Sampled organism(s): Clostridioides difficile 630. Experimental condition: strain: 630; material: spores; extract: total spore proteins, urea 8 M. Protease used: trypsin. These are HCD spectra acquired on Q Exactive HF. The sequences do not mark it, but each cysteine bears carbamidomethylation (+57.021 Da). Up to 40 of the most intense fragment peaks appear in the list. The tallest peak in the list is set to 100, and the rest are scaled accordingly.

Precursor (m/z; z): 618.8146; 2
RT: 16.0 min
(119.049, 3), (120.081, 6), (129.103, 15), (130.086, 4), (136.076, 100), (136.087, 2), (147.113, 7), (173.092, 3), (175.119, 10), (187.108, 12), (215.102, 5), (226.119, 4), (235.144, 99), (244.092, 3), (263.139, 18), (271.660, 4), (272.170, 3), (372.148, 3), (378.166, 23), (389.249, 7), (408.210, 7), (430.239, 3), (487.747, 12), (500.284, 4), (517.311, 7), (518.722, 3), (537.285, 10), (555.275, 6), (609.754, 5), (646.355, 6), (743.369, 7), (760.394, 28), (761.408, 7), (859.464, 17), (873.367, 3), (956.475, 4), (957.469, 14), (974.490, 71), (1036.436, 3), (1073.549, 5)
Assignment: YVDVNEQNKK
Est. probability: 99%
Runners-up: nothing close
PTMs: none
Calculated mass: 1235.6146 Da
Protein match: Acyl-CoA N-acyltransferase (CD630_36190, Q181L9)
Location: 107-116
Protein's organism: Clostridioides difficile
Observed mass: 1235.615 Da
Order not fixed by the main ion series: N8-K9
Identified fragments:
* 129.103 = y1-H2O
* 130.086 = y1-NH3
* 136.076 = imm Y
* 147.113 = y1
* 187.108 = int(VD-CO)
* 215.102 = int(VD)
* 235.144 = a2
* 244.092 = int(NE)
* 263.139 = b2
* 372.148 = int(NEQ)
* 378.166 = b3
* 389.249 = y3
* 430.239 = y7²⁺
* 487.747 = y8²⁺
* 500.284 = y4-NH3
* 517.311 = y4
* 537.285 = y9²⁺
* 646.355 = y5
* 743.369 = y6-NH3
* 760.394 = y6
* 859.464 = y7
* 956.475 = y8-H2O
* 957.469 = y8-NH3
* 974.490 = y8
* 1073.549 = y9